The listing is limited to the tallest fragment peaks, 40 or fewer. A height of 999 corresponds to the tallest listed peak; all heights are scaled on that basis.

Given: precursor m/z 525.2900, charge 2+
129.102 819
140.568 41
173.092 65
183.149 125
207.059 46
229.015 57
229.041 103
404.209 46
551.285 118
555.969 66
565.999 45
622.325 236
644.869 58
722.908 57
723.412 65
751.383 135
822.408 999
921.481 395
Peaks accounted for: y5 at 551.285; y6 at 622.325; y7 at 751.383; y8 at 822.408; y9 at 921.481
Top hit: KVAEAFARTG
Certainty: 99%
Modifications: none; Formula: C46H76N14O14; Calculated mass: 1048.5665 Da; Share of listed intensity explained: 54%; Backbone bonds with an ion: 5 of 9; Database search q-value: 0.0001; From protein: Glycerol-3-phosphate dehydrogenase [NAD(+)], cytoplasmic (GPD1, P21695); Protein positions: 272-281; Taxon: Homo sapiens; Measured neutral mass: 1048.565 Da; Stretches of unproven order: F6-G10

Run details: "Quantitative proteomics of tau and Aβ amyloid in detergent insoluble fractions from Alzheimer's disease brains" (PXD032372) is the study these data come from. Material from Homo sapiens was analysed. The enzyme used for digestion was Lys-N. Acquired on Orbitrap Eclipse with HCD.